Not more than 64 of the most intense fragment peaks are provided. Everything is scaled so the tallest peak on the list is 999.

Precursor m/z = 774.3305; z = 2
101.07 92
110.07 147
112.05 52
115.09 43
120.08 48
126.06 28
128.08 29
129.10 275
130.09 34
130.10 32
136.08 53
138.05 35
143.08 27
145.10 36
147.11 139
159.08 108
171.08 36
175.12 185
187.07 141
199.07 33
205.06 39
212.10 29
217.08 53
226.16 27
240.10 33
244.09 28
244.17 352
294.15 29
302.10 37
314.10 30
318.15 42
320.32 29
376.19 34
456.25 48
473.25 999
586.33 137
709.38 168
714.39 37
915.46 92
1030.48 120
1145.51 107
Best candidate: DADTDDSNQLPGGSR, very high
Chemical formula: C59H94N20O29
Calculated monoisotopic mass: 1546.6496 Da
Residues whose order the peaks leave open: D1-A2, S7-N8, G12-S14
Assigned peaks: 175.12 (y1); 376.19 (y4); 473.25 (y5); 586.33 (y6); 714.39 (y7); 915.46 (y9); 1030.48 (y10); 1145.51 (y11); 187.07 (b2); 302.10 (b3); 159.08 (a2); 199.07 (int DT-H2O); 212.10 (int PGG); 217.08 (int DT); 101.07 (imm. Q)

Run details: Organism of origin: Drosophila melanogaster. Proteolytic enzyme: trypsin. The spectra come from Q Exactive, and fragmentation was by HCD.